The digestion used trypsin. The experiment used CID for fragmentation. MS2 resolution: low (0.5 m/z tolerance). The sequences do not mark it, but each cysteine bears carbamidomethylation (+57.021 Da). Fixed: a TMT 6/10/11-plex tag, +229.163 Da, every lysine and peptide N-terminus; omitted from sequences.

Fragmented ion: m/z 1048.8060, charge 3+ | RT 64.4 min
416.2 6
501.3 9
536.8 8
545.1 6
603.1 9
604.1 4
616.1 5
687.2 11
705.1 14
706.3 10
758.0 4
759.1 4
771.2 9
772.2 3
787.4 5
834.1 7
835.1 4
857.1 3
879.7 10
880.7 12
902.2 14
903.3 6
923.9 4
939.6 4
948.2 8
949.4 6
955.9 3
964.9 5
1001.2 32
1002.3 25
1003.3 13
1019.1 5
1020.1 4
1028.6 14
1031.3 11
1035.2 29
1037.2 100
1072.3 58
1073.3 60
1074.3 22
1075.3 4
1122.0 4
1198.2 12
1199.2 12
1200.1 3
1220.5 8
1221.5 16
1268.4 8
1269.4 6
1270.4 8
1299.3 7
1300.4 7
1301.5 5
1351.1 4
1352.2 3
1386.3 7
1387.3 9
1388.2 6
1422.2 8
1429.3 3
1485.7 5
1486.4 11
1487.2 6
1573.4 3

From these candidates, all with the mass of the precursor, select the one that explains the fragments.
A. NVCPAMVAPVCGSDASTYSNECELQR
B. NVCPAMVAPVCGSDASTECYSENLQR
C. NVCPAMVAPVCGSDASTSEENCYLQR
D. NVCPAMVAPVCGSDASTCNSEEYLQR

It's A: NVCPAMVAPVCGSDASTYSNECELQR. A count of matched b and y ions gives 19 for A, 14 for B, 14 for C and 14 for D.

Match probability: 0.99
Peak labels: [(501.3, "b7++"), (545.1, "y4"), (603.1, "b3"), (604.1, "b3 13C"), (705.1, "y5"), (771.2, "b5"), (772.2, "b5 13C"), (834.1, "y6"), (835.1, "y6 13C"), (879.7, "b15++"), (902.2, "b6"), (903.3, "b6 13C"), (948.2, "y7"), (964.9, "b17-H2O++"), (1001.2, "b7"), (1002.3, "b7 13C"), (1035.2, "y8"), (1037.2, "y18++"), (1072.3, "b8 or y19++"), (1122.0, "y20++"), (1198.2, "y9"), (1220.5, "b21++"), (1268.4, "b10"), (1269.4, "b10 13C"), (1299.3, "y10"), (1386.3, "y11")]